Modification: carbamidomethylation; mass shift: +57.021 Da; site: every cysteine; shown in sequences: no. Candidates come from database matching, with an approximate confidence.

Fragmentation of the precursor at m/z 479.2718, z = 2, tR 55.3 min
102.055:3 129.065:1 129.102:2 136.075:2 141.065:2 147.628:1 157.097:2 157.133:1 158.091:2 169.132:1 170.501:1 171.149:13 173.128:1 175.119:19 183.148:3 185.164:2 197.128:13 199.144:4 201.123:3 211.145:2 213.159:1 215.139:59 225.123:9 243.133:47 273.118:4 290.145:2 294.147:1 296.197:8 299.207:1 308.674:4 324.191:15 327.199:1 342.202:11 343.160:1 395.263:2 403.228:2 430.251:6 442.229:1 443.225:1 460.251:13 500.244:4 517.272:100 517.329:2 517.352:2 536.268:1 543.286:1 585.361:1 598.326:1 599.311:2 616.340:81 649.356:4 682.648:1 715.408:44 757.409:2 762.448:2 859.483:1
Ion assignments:
175.119  y1 +R
290.145  y2 +D
403.228  y3 +L
460.251  y4 +G
517.272  y5 +G
616.340  y6 +V
308.674  y6(2+)
715.408  y7 +V
243.133  b2 +EL
342.202  b3 +V
158.091  y1-NH3
273.118  y2-NH3
443.225  y4-NH3
500.244  y5-NH3
598.326  y6-H2O
599.311  y6-NH3
225.123  b2-H2O
324.191  b3-H2O
102.055  a1
215.139  a2
129.102  int. VG-CO
157.097  int. VG
171.149  int. VV-CO
185.164  int. LV-CO
199.144  int. VV
213.159  int. LV
327.199  int. VGGL
343.160  int. GGLD
Candidate: ELVVGGLDR 99%
Mods: none | Molecular formula: C41H72N12O14 | Calculated monoisotopic mass: 956.5291 Da | Precursor mass error: -0.1 ppm | Matched intensity: 87% | Bond coverage: 7 of 8 | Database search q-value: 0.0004 | Source protein: Lysine--tRNA ligase (AXG93_1862s1350, A0A176W7Y4) | Residues: 346-354 | Residues whose order the peaks leave open: E1-L2

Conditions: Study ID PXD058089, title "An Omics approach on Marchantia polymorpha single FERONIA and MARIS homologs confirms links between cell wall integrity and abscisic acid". The sample analysed here came from Marchantia polymorpha. Sample details: run type: fraction series; material: thallus with rhizoids; pooled conditions: Tak-1, Tak-2, Mpfer-1, Mpmri-1; extract: strong cation exchange fractionation; fraction: SCX fraction 6. Enzyme used for proteolysis: trypsin. Fragmentation: HCD; instrument: Q Exactive Plus.